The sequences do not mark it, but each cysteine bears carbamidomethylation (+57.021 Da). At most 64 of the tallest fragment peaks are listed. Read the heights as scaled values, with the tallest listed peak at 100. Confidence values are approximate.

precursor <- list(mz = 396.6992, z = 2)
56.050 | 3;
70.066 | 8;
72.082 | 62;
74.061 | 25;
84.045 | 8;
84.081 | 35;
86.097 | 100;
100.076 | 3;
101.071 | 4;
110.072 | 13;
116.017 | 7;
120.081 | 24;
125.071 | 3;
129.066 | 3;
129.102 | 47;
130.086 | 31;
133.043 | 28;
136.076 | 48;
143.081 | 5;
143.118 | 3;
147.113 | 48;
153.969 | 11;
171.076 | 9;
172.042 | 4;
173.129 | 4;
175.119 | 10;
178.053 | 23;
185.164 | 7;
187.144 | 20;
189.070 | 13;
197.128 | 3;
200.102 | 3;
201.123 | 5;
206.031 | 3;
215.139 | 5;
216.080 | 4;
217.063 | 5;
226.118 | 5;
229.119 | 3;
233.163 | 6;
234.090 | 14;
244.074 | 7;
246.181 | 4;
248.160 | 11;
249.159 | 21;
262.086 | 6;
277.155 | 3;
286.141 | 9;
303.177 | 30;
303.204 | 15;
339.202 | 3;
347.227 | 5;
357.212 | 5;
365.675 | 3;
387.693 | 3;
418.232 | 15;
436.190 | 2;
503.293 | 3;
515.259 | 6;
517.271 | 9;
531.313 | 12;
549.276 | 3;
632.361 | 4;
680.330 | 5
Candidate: CTLDGVK, 99%
Error: -1.1 ppm
Bonds covered: 6 of 6
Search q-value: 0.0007
Residues whose order the peaks leave open: none
Peak assignments: 72.082 imm(V), 74.061 imm(T), 84.081 imm(K-NH3), 86.097 imm(L/I), 129.102 y(1)-H2O, 130.086 y(1)-NH3, 133.043 a(1), 147.113 y(1), 187.144 int(TL-CO), 197.128 int(TL-H2O), 201.123 int(LD-CO), 215.139 int(TL), 229.119 int(LD), 234.090 a(2), 244.074 b(2)-H2O, 246.181 y(2), 262.086 b(2), 286.141 int(LDG), 303.204 y(3), 387.693 precursor-H2O++, 418.232 y(4), 531.313 y(5), 632.361 y(6)

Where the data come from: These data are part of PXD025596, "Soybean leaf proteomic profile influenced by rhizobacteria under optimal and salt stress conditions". Derived from Glycine max. Experimental condition: material: leaf; setting: growth chamber, vermiculite; time: 28 days after planting. For digestion, trypsin was used. Run on Q Exactive HF.